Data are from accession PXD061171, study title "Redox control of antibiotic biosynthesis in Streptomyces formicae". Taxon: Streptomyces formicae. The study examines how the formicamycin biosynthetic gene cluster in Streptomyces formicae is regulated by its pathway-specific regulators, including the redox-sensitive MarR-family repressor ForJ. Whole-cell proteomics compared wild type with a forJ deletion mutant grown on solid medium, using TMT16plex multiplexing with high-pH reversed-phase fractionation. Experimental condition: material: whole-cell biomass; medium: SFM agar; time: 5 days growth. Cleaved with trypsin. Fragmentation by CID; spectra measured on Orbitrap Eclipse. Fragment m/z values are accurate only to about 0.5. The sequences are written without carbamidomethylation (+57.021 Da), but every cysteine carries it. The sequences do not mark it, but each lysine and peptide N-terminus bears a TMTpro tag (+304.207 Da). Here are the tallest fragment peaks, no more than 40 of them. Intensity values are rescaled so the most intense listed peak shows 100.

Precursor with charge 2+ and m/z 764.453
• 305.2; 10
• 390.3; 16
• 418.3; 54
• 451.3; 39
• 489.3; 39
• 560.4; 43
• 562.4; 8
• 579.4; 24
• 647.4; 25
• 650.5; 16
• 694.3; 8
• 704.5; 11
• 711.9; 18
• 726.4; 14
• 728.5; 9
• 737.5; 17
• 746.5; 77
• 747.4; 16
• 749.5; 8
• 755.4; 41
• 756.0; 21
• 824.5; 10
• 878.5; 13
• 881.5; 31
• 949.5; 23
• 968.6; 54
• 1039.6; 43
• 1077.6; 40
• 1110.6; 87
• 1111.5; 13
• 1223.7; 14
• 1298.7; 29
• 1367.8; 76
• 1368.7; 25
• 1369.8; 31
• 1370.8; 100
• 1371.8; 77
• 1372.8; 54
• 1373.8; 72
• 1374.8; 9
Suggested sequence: LAASGSSAQK
Assignment confidence: 99%
Molecular formula: C53[13C]14H116N14[15N]4O21 | Calculated mass: 1526.8914 Da | Source protein: Phosphate-binding protein (KY5_3809, A0A291QBG6) | Protein positions: 57-66 | Species: Streptomyces formicae | Precursor neutral mass: 1526.891 Da | Residues whose order the peaks leave open: none
Ion assignments: 390.3 [a1]; 418.3 [b1]; 451.3 [y1]; 489.3 [b2]; 560.4 [b3]; 562.4 [y2-NH3]; 579.4 [y2]; 647.4 [b4]; 650.5 [y3]; 704.5 [b5]; 737.5 [y4]; 755.4 [p-H2O²⁺]; 824.5 [y5]; 878.5 [b7]; 881.5 [y6]; 949.5 [b8]; 968.6 [y7]; 1039.6 [y8]; 1077.6 [b9]; 1110.6 [y9]; 1111.5 [y9 13C]